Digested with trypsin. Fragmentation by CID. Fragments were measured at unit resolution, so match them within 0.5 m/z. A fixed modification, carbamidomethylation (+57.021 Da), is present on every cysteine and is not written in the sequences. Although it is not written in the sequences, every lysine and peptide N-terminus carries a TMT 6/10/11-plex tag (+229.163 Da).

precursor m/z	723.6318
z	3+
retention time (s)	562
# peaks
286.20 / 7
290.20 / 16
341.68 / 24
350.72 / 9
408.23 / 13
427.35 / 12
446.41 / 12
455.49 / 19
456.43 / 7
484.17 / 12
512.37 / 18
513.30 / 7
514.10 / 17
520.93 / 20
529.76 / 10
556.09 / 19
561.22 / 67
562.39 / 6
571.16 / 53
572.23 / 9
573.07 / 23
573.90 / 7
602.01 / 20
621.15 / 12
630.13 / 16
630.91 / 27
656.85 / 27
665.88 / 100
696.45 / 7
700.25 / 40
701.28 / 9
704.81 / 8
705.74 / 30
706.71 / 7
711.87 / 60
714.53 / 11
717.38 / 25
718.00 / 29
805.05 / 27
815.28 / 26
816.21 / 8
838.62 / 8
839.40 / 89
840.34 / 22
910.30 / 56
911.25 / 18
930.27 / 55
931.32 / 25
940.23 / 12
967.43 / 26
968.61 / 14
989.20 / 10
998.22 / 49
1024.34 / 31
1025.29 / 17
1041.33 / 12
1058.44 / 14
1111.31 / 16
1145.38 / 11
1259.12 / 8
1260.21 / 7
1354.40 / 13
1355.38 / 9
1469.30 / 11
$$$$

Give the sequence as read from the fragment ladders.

With m/z 723.6318 and charge 3+, the precursor has a neutral mass of 2167.874 Da.

y series from the C-terminal end, starting value H2O + H+ (19.018):
y2 290.20: +271.18 = tentatively D + R, order unknown
y3 427.35: +137.15 = H
y4 514.10: +86.75 = S
y5 571.16: +57.06 = G
y6 700.25: +129.09 = E
y7 815.28: +115.03 = D
y8 930.27: +114.99 = D
y9 1058.44: +128.17 = Q
y10 1145.38: +86.94 = S
Last y ion to MH+: 1023.50 = unidentified residues

b series (read from the N-terminus; start 1.007, a proton):
b ion 561.22: +560.21 = unidentified residues
b ion 839.40: +278.18 = tentatively D + Y, or F + M, or M + M(+15.99), order unknown
b ion 910.30: +70.90 = A
b ion 967.43: +57.13 = G
b ion 1024.34: +56.91 = G
b ion 1111.31: +86.97 = S
b ion 1354.40: +243.09 = tentatively D + Q, or E + N, or G + W, or R + S, order unknown

So far the sequence reads [560.21][278.18]AGGSQDDEGSH[271.18], with masses in place of the unread parts.

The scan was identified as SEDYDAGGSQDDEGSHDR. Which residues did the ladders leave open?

560.21 Da is (+229.16)-SED, whose residues add up to 560.264.
278.18 Da is YD, whose residues add up to 278.090.
271.18 Da is DR, whose residues add up to 271.128.
Its calculated mass is 2167.873 Da, and the precursor gives 2167.874.

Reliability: almost certain, 99%
Peak identities: 286.20 [y5^2+] | 290.20 [y2] | 350.72 [y6^2+] | 408.23 [y7^2+] | 427.35 [y3] | 514.10 [y4] | 529.76 [y9^2+] | 556.09 [b9^2+] | 561.22 [b3] | 562.39 [b3 isotope] | 571.16 [y5] | 572.23 [y5 isotope] | 573.07 [y10^2+] | 602.01 [y11^2+] | 630.13 [y12^2+] | 656.85 [y13-H2O^2+] | 665.88 [y13^2+] | 700.25 [y6] | 701.28 [y6 isotope] | 805.05 [y15^2+] | 815.28 [y7] | 816.21 [y7 isotope] | 839.40 [b5] | 840.34 [b5 isotope] | 910.30 [b6] | 911.25 [b6 isotope] | 930.27 [y8] | 931.32 [y8 isotope] | 940.23 [b16^2+] | 967.43 [b7] | 968.61 [b7 isotope] | 998.22 [b17^2+] | 1024.34 [b8] | 1025.29 [b8 isotope] | 1041.33 [y9-NH3] | 1058.44 [y9] | 1111.31 [b9] | 1145.38 [y10] | 1354.40 [b11] | 1355.38 [b11 isotope]